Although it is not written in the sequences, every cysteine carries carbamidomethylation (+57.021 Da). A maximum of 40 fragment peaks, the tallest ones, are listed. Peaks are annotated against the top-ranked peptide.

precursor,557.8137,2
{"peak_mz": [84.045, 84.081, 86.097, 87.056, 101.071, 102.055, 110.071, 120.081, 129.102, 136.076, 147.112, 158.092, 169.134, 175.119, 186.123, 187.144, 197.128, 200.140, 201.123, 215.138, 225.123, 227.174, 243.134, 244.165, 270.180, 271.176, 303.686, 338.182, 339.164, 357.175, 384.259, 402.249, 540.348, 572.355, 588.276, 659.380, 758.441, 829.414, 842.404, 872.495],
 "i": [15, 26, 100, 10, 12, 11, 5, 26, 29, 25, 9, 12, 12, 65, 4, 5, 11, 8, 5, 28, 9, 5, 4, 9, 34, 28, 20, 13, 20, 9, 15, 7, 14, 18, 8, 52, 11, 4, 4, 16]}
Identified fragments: 175.119 y1, 402.249 y3, 572.355 y5, 659.380 y6, 758.441 y7, 872.495 y8, 243.134 b2, 357.175 b3, 158.092 y1-NH3, 225.123 b2-H2O, 339.164 b3-H2O, 102.055 a1, 215.138 a2, 227.174 int LL, 84.045 immonium E-H2O, 86.097 immonium L/I, 87.056 immonium N
Call: ELNVSGLLNR - 99%
PTMs: none | Elemental formula: C47H83N15O16 | Theoretical neutral mass: 1113.6142 Da | Precursor mass error: -1.2 ppm | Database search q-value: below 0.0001 | Protein's organism: Streptococcus mutans | Observed mass: 1113.613 Da | Order not fixed by the main ion series: E1-L2, G6-L7, L8-N9

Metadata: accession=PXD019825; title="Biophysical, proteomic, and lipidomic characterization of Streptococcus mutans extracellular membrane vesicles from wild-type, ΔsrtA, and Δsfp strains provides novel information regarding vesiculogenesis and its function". Material from Streptococcus mutans serotype C was analysed. Digestion: trypsin. MS used: Q Exactive HF.